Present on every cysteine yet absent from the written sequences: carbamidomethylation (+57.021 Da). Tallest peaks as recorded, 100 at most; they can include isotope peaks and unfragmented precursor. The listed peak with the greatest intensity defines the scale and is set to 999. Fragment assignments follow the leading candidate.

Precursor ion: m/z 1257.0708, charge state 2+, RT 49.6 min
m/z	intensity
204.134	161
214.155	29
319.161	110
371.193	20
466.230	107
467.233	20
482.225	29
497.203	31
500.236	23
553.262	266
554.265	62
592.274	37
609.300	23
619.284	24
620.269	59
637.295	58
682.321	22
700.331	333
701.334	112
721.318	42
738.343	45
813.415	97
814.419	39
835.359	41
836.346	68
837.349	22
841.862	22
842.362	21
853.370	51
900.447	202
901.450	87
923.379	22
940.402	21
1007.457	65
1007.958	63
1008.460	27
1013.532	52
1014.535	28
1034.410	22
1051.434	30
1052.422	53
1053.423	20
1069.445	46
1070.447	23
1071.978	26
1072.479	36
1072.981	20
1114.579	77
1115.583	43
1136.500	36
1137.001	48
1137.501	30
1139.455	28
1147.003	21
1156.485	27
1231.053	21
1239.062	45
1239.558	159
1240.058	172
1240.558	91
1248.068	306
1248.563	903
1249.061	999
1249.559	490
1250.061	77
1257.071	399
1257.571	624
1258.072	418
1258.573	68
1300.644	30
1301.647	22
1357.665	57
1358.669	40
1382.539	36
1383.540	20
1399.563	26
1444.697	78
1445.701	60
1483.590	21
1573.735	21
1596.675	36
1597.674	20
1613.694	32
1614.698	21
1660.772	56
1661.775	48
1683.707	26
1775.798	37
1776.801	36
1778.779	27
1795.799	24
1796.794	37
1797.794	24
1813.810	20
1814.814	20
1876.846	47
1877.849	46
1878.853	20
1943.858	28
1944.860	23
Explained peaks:
- precursor-NH3^2 13C, 1249.061
- precursor-NH3^2, 1248.563
- precursor^2 13C, 1257.571
- precursor-NH3^2 13C2, 1249.559
- precursor^2 13C2, 1258.072
- precursor^2, 1257.071
- y6, 700.331
- precursor-H2O^2, 1248.068
- y5, 553.262
- y8, 900.447
- y2, 204.134
- y6 13C, 701.334
- y3, 319.161
- y4, 466.230
- y7, 813.415
- y8 13C, 901.450
- y14, 1444.697
- precursor-NH3^2 13C3, 1250.061
- y10, 1114.579
- precursor^2 13C3, 1258.573
- b7-NH3, 836.346
- y19^2, 1007.457
- y19^2 13C, 1007.958
- y5 13C, 554.265
- y14 13C, 1445.701
- b5-NH3, 620.269
- b5, 637.295
- y13, 1357.665
- y16, 1660.772
- b9-NH3, 1052.422
- y9, 1013.532
- b7, 853.370
- y16 13C, 1661.775
- y21^2 13C, 1137.001
- y18, 1876.846
- y18 13C, 1877.849
- b9, 1069.445
- b6, 738.343
- y10 13C, 1115.583
- b6-NH3, 721.318
- b7-H2O, 835.359
- y13 13C, 1358.669
- y7 13C, 814.419
- y17, 1775.798
- b17-NH3, 1796.794
- b15-NH3, 1596.675
- y21^2, 1136.500
- y17 13C, 1776.801
- y20^2 13C, 1072.479
- b13-NH3, 1382.539
- b15, 1613.694
- internal EEHT, 497.203
- y12, 1300.644
- b9-H2O, 1051.434
- y21^2 13C2, 1137.501
- a2, 214.155
- b4-H2O, 482.225
- y9 13C, 1014.535
- b10-NH3, 1139.455
- b18-NH3, 1943.858
- y19^2 13C2, 1008.460
- b10, 1156.485
- b13, 1399.563
- y20^2, 1071.978
- b16-NH3, 1683.707
- b5-H2O, 619.284
- b17-NH3 13C, 1797.794
- b17-H2O, 1795.799
- b4, 500.236
- b9 13C, 1070.447
- a5, 609.300
- b18-NH3 13C, 1944.860
- b8-NH3, 923.379
- b16-H2O^2, 841.862
- y6-H2O, 682.321
- b7-NH3 13C, 837.349
- y12 13C, 1301.647
- b15 13C, 1614.698
- b16-H2O^2 13C, 842.362
- b14-NH3, 1483.590
- y15, 1573.735
- b8, 940.402
- b17 13C, 1814.814
- b9-NH3 13C, 1053.423
- b15-NH3 13C, 1597.674
- b17, 1813.810
- y18 13C2, 1878.853
- b13-NH3 13C, 1383.540
- y20^2 13C2, 1072.981
- b3, 371.193
- y4 13C, 467.233
Peptide call: QIEEHTDSESGGETLSIFSFDGK (confidence 0.99)
Molecular formula: C107H161N27O43; Matched intensity: 93%; Backbone bonds with an ion: 19 of 22; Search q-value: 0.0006; Precursor neutral mass: 2512.127 Da; Residues the ladder does not order: Q1-I2, G12-E13, G22-K23

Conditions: The specimen is from Arabidopsis thaliana. The sample: material: seedlings, MIK2-HA gel band; genotype: 35S::MIK2-HA overexpression; time: 2 weeks; medium: 1/2 MS plates; extract: anti-HA immunoprecipitation, in-gel trypsin digest. The sample was digested using trypsin. Instrument and fragmentation method: Orbitrap Fusion Lumos, HCD.